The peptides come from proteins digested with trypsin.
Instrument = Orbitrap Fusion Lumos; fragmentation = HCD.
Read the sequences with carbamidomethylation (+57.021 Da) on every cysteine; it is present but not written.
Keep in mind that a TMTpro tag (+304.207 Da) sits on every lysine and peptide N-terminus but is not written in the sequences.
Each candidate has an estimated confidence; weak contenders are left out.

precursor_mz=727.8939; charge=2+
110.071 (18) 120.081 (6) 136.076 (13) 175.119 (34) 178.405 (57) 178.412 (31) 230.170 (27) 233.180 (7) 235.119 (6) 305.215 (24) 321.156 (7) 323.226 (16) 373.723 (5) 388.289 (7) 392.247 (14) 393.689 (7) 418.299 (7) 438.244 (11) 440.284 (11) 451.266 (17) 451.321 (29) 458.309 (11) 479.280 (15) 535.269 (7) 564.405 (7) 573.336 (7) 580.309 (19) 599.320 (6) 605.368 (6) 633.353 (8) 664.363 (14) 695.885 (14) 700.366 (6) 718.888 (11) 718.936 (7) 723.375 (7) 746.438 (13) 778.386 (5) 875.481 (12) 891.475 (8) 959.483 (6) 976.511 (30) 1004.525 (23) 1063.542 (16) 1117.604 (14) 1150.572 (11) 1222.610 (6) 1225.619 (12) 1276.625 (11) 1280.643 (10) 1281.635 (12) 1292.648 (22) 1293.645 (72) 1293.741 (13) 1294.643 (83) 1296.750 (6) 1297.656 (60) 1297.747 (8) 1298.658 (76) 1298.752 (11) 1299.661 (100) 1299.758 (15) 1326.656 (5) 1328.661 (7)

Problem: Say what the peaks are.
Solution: {"136.076": "imm. Y", "175.119": "y_1", "305.215": "tag ion", "321.156": "y_2-NH3", "392.247": "b_1", "451.266": "y_3", "479.280": "b_2", "580.309": "y_4", "633.353": "b_4", "718.888": "precursor-H2O++", "746.438": "b_5", "875.481": "b_6", "959.483": "y_8-NH3", "976.511": "y_8", "1004.525": "b_7", "1063.542": "y_9", "1117.604": "b_8"}

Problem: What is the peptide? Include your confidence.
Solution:
* SSPGLEELYR (confidence 99%)

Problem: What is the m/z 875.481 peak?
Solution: The ion observed at m/z 875.481 is b_6. It represents the first 6 residues (SSPGLE), charge 1+.

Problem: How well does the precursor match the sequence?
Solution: m/z calculated: 727.8942. Resulting error: -0.3 ppm.

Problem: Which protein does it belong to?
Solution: Cell cycle and apoptosis regulator protein 2 (CCAR2, Q8N163), residues 314 to 323.